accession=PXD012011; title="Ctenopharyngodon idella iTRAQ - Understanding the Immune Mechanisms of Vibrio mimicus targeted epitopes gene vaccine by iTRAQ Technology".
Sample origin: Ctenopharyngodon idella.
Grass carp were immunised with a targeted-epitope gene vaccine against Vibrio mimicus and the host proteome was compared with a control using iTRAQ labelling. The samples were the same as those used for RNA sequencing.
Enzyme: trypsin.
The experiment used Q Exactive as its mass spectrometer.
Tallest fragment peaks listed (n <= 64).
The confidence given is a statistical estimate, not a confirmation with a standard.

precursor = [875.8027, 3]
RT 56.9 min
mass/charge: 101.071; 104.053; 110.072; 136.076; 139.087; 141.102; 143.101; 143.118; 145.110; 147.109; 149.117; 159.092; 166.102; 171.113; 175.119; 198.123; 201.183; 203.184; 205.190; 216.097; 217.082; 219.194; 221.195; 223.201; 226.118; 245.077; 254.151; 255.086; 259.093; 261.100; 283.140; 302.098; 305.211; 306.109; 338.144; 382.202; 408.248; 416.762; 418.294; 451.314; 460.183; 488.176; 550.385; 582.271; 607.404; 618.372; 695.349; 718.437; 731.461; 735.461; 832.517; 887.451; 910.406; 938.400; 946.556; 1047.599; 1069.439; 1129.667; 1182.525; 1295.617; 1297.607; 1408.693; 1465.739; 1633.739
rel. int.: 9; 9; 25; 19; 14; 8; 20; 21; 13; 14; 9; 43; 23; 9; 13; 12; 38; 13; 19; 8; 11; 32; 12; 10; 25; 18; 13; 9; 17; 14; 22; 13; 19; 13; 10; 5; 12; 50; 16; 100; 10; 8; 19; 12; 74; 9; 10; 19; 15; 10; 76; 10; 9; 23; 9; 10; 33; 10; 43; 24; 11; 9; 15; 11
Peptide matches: {"DEGWLAEHMLILGITNPQGVK[iTRAQ8plex]": 0.99}
Molecular formula: C111[13C]7H189N30[15N]O34S
Calculated mass: 2624.3939 Da
Precursor error: -2.9 ppm
Bonds covered: 15 of 20
Species: Ctenopharyngodon idella
Observed mass: 2624.386 Da
Peaks accounted for: 101.071: immonium Q, 104.053: immonium M, 110.072: immonium H, 143.118: int(LG-28), 159.092: immonium W, 171.113: int(LG), 198.123: int(PQ-28), 216.097: int(TN), 217.082: a2, 226.118: int(PQ), 245.077: b2, 283.140: int(PQG), 302.098: b3, 305.211: whole tag, 338.144: int(AEH), 408.248: y5-17^2, 416.762: y5^2, 451.314: y1, 460.183: a4, 488.176: b4, 550.385: y2, 607.404: y3, 718.437: y4-17, 735.461: y4, 832.517: y5, 910.406: a8, 938.400: b8, 946.556: y6, 1047.599: y7, 1069.439: b9, 1182.525: b10, 1295.617: b11, 1408.693: b12